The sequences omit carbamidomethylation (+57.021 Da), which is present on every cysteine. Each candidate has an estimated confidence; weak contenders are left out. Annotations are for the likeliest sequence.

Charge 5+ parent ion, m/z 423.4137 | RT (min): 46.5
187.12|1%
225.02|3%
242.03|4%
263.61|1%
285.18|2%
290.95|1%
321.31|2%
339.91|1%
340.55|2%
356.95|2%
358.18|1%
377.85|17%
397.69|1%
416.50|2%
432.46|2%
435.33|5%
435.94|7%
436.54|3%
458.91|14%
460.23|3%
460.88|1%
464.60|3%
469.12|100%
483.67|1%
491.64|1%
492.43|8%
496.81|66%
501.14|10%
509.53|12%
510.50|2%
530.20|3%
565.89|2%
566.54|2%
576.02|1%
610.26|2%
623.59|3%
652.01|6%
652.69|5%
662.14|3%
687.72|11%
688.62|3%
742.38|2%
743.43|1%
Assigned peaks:
  435.94 y6++
  509.53 y7++
  377.85 y8+++
  623.59 y9++
  652.01 y10++
  687.72 y11++
  458.91 y11+++
  242.03 b2
  321.31 b5++
  492.43 b9++
  460.23 y3-NH3
Best match: LQFHDVAGDIFHQQCK[+14.0157]R
ID confidence: fair
Could also be: LQFHDVAGDIFHQQCKR[+14.0157], speculative
Too few site-determining ions to place the modification firmly.
From protein: Glucose-6-phosphate 1-dehydrogenase (G6PD, P11413)
Location: 371-387

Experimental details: The sample was taken from Homo sapiens. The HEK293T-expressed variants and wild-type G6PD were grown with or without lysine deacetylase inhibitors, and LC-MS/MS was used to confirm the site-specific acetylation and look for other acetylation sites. Proteolysis: trypsin. Fragment spectra were generated by CID and measured on LTQ Orbitrap. Fragment m/z values are accurate only to about 0.5.